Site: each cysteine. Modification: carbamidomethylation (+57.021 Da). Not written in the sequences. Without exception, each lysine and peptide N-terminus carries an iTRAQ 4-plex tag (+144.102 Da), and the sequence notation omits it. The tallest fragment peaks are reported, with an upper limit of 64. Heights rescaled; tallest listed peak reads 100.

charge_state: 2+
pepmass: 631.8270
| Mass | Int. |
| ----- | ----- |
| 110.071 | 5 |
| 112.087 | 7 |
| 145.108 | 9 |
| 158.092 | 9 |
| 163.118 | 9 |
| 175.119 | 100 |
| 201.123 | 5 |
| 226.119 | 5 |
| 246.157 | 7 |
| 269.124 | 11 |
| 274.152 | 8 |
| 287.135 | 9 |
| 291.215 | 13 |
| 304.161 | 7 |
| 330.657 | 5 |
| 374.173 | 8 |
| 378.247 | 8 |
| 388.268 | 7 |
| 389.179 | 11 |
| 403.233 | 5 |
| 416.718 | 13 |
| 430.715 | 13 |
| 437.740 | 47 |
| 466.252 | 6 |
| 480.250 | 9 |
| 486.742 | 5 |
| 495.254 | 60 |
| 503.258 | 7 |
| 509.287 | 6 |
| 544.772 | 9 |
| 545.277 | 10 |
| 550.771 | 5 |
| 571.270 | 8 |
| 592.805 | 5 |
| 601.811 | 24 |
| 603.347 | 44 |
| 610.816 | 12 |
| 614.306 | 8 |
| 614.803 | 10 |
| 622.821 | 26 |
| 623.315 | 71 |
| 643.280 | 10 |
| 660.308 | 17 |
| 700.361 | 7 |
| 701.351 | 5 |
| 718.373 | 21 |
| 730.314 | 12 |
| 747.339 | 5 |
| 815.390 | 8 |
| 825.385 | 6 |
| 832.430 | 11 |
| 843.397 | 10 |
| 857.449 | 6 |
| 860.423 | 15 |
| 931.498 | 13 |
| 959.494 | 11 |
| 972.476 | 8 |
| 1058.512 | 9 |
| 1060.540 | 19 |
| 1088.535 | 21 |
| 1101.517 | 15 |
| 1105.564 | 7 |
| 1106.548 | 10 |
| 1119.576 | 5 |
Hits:
#1 EDRDSLVER (0.99)
Formula: C48[13C]3H87N16[15N]O20
Precursor mass error: +0.8 ppm
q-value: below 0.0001
Organism: Mus musculus
Measured neutral mass: 1261.639 Da
Assigned peaks: [(112.087, "imm R-NH3"), (145.108, "whole tag"), (158.092, "y1-NH3"), (175.119, "y1"), (201.123, "int. SL"), (246.157, "a1"), (274.152, "b1"), (287.135, "y2-NH3"), (304.161, "y2"), (330.657, "b4++"), (374.173, "b5++"), (389.179, "b2"), (403.233, "y3"), (430.715, "b6++"), (437.740, "y7++"), (480.250, "b7++"), (486.742, "y8-NH3++"), (495.254, "y8++"), (544.772, "b8++"), (545.277, "b3"), (603.347, "y5"), (622.821, "parent-H2O++"), (623.315, "parent-NH3++"), (643.280, "b4-NH3"), (660.308, "b4"), (700.361, "y6-H2O"), (701.351, "y6-NH3"), (718.373, "y6"), (730.314, "b5-NH3"), (747.339, "b5"), (832.430, "a6"), (843.397, "b6-NH3"), (857.449, "y7-NH3"), (860.423, "b6"), (931.498, "a7"), (959.494, "b7"), (972.476, "y8-NH3"), (1060.540, "a8"), (1088.535, "b8")]

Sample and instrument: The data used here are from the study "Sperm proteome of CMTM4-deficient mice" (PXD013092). The biological source of the sample is Mus musculus. Conditions of this sample: material: sperm; itraq mix: Cmtm4 knockout and wild type. The digestion used trypsin. Analysis was carried out on Q Exactive.